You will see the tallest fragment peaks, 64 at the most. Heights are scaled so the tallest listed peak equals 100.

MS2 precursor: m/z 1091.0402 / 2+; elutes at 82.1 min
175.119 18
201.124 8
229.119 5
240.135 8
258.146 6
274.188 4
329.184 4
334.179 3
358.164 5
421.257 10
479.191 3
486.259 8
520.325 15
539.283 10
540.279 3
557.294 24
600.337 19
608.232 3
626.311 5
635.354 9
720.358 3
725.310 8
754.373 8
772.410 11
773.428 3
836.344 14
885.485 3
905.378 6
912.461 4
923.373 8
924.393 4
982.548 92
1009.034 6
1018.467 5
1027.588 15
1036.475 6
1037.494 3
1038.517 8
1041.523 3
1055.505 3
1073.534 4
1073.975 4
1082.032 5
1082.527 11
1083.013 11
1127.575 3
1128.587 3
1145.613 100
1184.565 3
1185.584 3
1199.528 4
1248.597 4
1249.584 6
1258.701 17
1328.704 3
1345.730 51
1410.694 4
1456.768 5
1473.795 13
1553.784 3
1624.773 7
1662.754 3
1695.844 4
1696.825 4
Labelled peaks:
* 175.119 = y1+
* 201.124 = a2+
* 229.119 = b2+
* 240.135 = internal EK-H2O
* 258.146 = internal EK
* 274.188 = y2+
* 329.184 = internal EKA
* 358.164 = b3+
* 421.257 = y3+
* 479.191 = internal KAC[+47.9847]Q
* 486.259 = b4+
* 520.325 = y4+
* 539.283 = b5-H2O+
* 557.294 = b5+
* 635.354 = y5+
* 772.410 = y6+
* 836.344 = b7+
* 885.485 = y7+
* 905.378 = b8-H2O+
* 912.461 = y15++
* 923.373 = b8+
* 982.548 = y8+
* 1018.467 = b9-H2O+
* 1036.475 = b9+
* 1082.032 = prec-H2O++
* 1082.527 = prec-NH3++
* 1128.587 = y9-NH3+
* 1145.613 = y9+
* 1199.528 = b10+
* 1258.701 = y10+
* 1328.704 = y11-NH3+
* 1345.730 = y11+
* 1456.768 = y12-NH3+
* 1473.795 = y12+
* 1624.773 = y13+
Ranking:
- DIEKAC[+47.9847]QSIYPLHDVFVR	0.90
Chemical formula: C96H149N25O31S; Monoisotopic mass: 2180.0572 Da; Mass error: +4.0 ppm; Matched intensity: 77%; Bonds covered: 16 of 17; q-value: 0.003; Order not fixed by the main ion series: D1-I2

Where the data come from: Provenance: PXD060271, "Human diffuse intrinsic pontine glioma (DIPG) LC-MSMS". In terms of species, the sample is from Homo sapiens. Sample conditions: material: cells; extract: anti-Flag immunoprecipitation. The proteins had been digested by trypsin. Tandem mass spectra were obtained on Q Exactive HF by means of HCD fragmentation.